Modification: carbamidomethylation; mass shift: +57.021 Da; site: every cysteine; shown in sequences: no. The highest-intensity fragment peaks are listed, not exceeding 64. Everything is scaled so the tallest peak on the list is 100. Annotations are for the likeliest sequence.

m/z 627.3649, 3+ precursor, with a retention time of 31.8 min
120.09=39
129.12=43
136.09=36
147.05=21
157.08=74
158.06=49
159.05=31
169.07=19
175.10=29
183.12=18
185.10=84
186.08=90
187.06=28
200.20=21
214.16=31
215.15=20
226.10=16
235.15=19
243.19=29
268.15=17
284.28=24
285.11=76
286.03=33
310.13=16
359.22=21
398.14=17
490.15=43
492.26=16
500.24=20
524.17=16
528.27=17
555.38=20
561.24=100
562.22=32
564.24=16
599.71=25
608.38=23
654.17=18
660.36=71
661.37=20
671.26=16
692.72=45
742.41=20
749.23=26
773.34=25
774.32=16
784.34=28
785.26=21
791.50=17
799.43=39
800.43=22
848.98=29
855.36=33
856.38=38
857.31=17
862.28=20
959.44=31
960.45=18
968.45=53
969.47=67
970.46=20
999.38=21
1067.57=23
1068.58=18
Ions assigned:
y1 +R: 175.10
y3 +IA: 359.22
y4 +M: 490.15
y5 +A: 561.24
y6 +V: 660.36
y7 +L: 773.34
y9 +GE: 959.44
y15++: 791.50
b2 +GK: 186.08
b6: 608.38
y1-H2O: 157.08
b2-NH3: 169.07
b5-NH3: 492.26
y5 13C: 562.22
y6 13C: 661.37
y7 13C: 774.32
y9 13C: 960.45
Top hit: GKLPIVNQAGELVAMIAR [0.99]
Modified residues: none
Elemental formula: C83H146N24O23S
Monoisotopic mass: 1879.0713 Da
Precursor error: +0.8 ppm
Measured neutral mass: 1879.073 Da

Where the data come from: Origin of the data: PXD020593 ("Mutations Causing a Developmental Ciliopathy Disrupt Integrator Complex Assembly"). The study's record names Drosophila melanogaster and Homo sapiens. Experimental condition: strain: S2. enzyme=trypsin. Spectra from Orbitrap Fusion. Low-resolution MS/MS; allow 0.5 m/z on fragment masses.